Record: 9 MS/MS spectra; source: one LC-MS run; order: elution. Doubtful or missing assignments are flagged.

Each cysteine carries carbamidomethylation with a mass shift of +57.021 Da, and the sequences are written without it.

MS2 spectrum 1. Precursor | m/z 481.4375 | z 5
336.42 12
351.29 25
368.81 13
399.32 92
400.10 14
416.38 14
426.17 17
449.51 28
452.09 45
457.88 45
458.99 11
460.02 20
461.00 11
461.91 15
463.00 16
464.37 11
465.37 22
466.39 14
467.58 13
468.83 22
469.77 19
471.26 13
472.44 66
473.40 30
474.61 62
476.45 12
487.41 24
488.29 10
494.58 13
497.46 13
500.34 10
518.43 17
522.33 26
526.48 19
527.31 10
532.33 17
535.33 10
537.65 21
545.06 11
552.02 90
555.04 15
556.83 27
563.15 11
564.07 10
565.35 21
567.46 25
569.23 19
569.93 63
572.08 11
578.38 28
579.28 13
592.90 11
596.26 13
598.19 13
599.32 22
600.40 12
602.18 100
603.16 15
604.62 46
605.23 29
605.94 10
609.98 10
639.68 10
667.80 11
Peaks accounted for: 416.38 -> y3+ | 487.41 -> y4+ | 457.88 -> y9++ | 555.04 -> y11++ | 599.32 -> b5+ | 604.62 -> b11++ | 602.18 -> b18+++ | 399.32 -> y12+++ or y3-NH3+ | 488.29 -> y4+ isotope
Likeliest peptide: HYQAVHDAGNDSGHGGEALALKR (confidence 99%)
Calculated monoisotopic mass: 2402.1476 Da | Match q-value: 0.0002 | Source protein: Early endosome antigen 1 (EEA1, A0A3Q2IC79) | Position in protein: 101-123 | Organism: Equus caballus

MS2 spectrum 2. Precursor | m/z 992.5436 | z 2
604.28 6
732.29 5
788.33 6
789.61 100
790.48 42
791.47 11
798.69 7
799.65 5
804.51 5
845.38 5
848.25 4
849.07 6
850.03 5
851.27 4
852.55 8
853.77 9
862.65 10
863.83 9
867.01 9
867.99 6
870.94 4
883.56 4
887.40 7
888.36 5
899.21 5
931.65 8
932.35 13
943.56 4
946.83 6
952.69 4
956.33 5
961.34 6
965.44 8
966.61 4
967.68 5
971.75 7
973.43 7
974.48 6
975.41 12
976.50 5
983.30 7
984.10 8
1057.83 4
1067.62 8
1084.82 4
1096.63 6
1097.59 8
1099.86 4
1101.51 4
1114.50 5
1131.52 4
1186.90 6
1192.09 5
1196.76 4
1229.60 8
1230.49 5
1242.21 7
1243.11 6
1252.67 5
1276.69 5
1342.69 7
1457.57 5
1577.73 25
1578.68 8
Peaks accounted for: 604.28 -> y6+ | 732.29 -> y7+ | 845.38 -> y8+ | 973.43 -> y9+ | 1101.51 -> y10+ | 1229.60 -> y11+ | 1342.69 -> y12+ | 883.56 -> b8+ | 1252.67 -> b11+ | 974.48 -> y9+ isotope | 1230.49 -> y11+ isotope
Likeliest peptide: ATKLEVLQQQLQAASEAR (confidence 90%)
Calculated monoisotopic mass: 1983.0749 Da | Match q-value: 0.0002 | Source protein: Nuclear mitotic apparatus protein 1 (NUMA1, A0A9L0S6T0) | Position in protein: 613-630 | Organism: Equus caballus

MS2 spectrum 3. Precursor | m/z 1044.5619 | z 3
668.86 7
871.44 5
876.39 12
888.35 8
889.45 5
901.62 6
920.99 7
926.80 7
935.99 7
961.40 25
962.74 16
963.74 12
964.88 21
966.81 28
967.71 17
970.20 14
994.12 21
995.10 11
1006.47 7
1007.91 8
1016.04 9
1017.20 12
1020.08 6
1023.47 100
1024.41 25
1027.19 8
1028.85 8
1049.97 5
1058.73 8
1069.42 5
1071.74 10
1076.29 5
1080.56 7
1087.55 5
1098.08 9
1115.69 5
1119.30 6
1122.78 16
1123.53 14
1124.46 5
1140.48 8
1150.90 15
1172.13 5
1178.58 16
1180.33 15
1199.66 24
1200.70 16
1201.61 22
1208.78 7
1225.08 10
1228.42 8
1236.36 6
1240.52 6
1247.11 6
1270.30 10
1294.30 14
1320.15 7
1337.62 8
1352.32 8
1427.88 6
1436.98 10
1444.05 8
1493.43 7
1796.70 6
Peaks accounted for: 876.39 -> y8+ | 1199.66 -> y11+ | 668.86 -> y12++ | 994.12 -> y18++ | 1122.78 -> y20++ | 1180.33 -> y21++ | 962.74 -> y26+++ | 888.35 -> b8+ | 1017.20 -> b9+ | 966.81 -> b17++ | 1270.30 -> b23++ | 1436.98 -> b26++ | 1493.43 -> b27++ | 871.44 -> b8-NH3+ | 1337.62 -> b12-H2O+ | 1006.47 -> b18-H2O++ | 889.45 -> b8+ isotope | 1200.70 -> y11+ isotope
Likeliest peptide: VM[Oxidation]IGENIDEKPLPTLEHPIIPADYVAIK (confidence 90%)
Calculated monoisotopic mass: 3130.6624 Da | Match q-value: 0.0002 | Source protein: Carbamoyl-phosphate synthase [ammonia], mitochondrial (CPS1, A0A5F5PLR6) | Position in protein: 1298-1325 | Organism: Equus caballus

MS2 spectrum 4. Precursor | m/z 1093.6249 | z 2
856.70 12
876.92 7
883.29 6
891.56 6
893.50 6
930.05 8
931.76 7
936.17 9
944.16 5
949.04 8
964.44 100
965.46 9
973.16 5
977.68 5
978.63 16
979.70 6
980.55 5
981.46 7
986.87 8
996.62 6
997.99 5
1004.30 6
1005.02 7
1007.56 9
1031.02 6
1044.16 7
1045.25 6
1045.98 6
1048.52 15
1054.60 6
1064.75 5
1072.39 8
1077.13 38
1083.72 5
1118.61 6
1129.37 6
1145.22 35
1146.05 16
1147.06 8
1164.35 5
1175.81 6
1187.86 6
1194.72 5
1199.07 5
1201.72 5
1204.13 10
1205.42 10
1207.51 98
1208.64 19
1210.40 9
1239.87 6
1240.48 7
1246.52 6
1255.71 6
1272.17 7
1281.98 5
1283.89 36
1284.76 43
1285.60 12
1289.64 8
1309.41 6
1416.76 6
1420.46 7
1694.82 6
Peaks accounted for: 931.76 -> y9+ | 1289.64 -> y12+ | 1255.71 -> b12+
Likeliest peptide: GQLLLSGIDEKTPYLALGAVK (confidence 50%) or NCPHIVVGTPGRILALARNK (confidence 5%)

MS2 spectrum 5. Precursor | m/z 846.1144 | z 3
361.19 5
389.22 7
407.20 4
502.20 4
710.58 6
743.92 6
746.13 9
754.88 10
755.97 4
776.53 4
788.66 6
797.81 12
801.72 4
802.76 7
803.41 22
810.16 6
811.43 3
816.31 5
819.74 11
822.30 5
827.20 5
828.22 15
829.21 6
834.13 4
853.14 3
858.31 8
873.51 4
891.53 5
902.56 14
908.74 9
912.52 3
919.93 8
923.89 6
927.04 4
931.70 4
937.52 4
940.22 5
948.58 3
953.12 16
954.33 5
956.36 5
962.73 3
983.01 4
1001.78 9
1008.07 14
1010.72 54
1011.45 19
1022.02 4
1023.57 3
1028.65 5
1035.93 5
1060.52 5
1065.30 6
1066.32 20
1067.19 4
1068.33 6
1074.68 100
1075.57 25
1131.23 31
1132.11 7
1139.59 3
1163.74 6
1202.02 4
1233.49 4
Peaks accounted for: 746.13 -> y12++ | 902.56 -> y15++ | 1010.72 -> y17++ | 1074.68 -> y18++ | 1131.23 -> y19++ | 389.22 -> b4+ | 803.41 -> b8-NH3+ or y20+++ | 953.12 -> y16++ or b17++ | 1066.32 -> b19++ or y18-NH3++
Likeliest peptide: AGFLQDTSLILYEEVKPNLTER (confidence 90%)
Calculated monoisotopic mass: 2535.3221 Da | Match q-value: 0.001 | Source protein: Ubiquitin carboxyl-terminal hydrolase 7 (USP7, A0A3Q2L9U6) | Position in protein: 762-783 | Organism: Equus caballus

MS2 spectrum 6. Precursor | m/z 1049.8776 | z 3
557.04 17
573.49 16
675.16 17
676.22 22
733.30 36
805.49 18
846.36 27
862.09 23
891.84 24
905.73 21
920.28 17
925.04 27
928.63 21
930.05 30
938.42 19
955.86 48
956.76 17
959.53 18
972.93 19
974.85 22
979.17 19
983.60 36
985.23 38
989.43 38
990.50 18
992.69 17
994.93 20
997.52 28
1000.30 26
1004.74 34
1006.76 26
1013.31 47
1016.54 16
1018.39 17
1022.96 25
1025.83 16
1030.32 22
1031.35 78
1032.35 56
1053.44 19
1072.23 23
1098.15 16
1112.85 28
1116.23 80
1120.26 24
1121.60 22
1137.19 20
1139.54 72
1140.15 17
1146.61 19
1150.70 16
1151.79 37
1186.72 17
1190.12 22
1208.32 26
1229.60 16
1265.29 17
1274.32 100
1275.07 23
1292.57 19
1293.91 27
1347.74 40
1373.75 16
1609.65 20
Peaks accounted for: 676.22 -> y6+ | 733.30 -> y7+ | 846.36 -> y8+ | 959.53 -> y9+ | 1292.57 -> y12+ | 1016.54 -> y19++ | 1274.32 -> y24++ | 1347.74 -> y25++ | 1229.60 -> b11+ | 1151.79 -> b21++ | 1208.32 -> b22++ | 1373.75 -> y13-H2O+ | 928.63 -> b17++ or b8+
Likeliest peptide: LVQLFPDDTSLKNDLGVGYLLIGDNDNAK (confidence 90%)
Calculated monoisotopic mass: 3146.6136 Da | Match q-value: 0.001 | Source protein: Aspartyl/asparaginyl beta-hydroxylase (ASPH, A0A3Q2LSJ6) | Position in protein: 452-480 | Organism: Equus caballus

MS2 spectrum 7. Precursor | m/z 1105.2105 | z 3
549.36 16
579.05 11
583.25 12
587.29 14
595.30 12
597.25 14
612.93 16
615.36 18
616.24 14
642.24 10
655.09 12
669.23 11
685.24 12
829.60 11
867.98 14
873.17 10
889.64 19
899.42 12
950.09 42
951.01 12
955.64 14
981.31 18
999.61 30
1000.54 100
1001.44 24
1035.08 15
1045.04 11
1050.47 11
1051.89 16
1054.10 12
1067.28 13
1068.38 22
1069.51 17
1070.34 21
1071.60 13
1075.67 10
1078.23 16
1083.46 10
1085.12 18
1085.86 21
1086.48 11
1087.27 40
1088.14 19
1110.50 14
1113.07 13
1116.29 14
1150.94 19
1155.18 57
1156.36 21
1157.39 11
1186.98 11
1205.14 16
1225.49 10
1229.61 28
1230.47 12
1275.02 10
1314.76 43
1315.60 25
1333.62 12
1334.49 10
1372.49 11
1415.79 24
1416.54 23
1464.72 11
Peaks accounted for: 549.36 -> y4+ | 1075.67 -> y9+ | 1229.61 -> y11+ | 615.36 -> y11++ | 950.09 -> y16++ | 1000.54 -> y17++ | 1314.76 -> b14+ | 1415.79 -> b15+ | 1464.72 -> b28++ | 1230.47 -> y11+ isotope | 1315.60 -> b14+ isotope
Likeliest peptide: VVNVAGGGSFLDVVTPM[Oxidation]DYFPGLNLEGYPNR (confidence 90%)
Calculated monoisotopic mass: 3312.6125 Da | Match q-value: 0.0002 | Source protein: Alpha-aminoadipic semialdehyde synthase, mitochondrial (AASS, F6Q1I3) | Position in protein: 681-711 | Organism: Equus caballus

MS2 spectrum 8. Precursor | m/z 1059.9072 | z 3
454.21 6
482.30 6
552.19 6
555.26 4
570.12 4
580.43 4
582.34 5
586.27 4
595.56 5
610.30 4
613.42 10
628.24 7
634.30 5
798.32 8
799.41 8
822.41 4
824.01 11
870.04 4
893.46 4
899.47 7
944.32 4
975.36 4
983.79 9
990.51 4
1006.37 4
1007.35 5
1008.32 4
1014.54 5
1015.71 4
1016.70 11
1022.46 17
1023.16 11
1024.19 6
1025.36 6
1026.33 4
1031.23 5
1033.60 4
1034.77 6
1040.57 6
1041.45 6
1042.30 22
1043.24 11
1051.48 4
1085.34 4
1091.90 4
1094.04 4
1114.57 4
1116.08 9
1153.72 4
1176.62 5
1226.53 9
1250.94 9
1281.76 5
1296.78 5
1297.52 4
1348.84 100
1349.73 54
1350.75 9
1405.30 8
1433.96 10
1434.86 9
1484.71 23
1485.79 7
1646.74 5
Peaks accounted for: 586.27 -> y4+ | 798.32 -> y6+ | 613.42 -> y10++ | 1094.04 -> y18++ | 1250.94 -> y21++ | 1348.84 -> y23++ | 1405.30 -> y24++ | 1484.71 -> y26++ | 1022.46 -> y27+++ | 482.30 -> b5+ | 1033.60 -> b19++ | 1296.78 -> b24++ | 893.46 -> y7-H2O+ | 1433.96 -> y25++ or b26-H2O++
Likeliest peptide: LPTGLPVSLLTLYLDNNKISNIPDEYFK (confidence 90%)
Calculated monoisotopic mass: 3176.7009 Da | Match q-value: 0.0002 | Source protein: Lumican (LUM, A0A9L0T021) | Position in protein: 215-242 | Organism: Equus caballus

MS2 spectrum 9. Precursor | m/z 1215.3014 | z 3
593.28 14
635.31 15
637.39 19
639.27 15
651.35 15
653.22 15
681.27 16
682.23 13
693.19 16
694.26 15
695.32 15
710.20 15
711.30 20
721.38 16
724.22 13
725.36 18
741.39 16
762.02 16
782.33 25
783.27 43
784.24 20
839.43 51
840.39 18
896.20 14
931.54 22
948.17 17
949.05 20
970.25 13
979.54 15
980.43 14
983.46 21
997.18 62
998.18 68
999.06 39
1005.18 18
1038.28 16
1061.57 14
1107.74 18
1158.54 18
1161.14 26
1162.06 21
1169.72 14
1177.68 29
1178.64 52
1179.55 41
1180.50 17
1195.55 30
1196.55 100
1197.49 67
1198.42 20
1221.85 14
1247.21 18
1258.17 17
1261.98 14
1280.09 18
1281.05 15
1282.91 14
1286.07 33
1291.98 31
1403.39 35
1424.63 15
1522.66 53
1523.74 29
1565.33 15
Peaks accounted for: 839.43 -> y7+ | 1522.66 -> y13+ | 762.02 -> y13++ | 711.30 -> b6+ | 896.20 -> b18++ | 931.54 -> b19++ | 1005.18 -> b20++ | 1403.39 -> b27++ | 1565.33 -> b30++ | 725.36 -> y6-NH3+ | 693.19 -> b6-H2O+ | 1061.57 -> b21++ or b10-H2O+ | 840.39 -> y7+ isotope | 1523.74 -> y13+ isotope
Likeliest peptide: M[Oxidation]SQYANLLAAQGSIAAALAFLPENTNQPNIVQLR (confidence 60%)

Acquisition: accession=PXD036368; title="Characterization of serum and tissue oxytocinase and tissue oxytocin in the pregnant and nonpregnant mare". The specimen is from Equus caballus. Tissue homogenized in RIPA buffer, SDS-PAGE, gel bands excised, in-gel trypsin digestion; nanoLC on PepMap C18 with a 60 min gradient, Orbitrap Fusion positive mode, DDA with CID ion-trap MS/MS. Cleaved with trypsin. The instrument was Orbitrap Fusion. The fragment scans are low resolution (about ±0.5 m/z).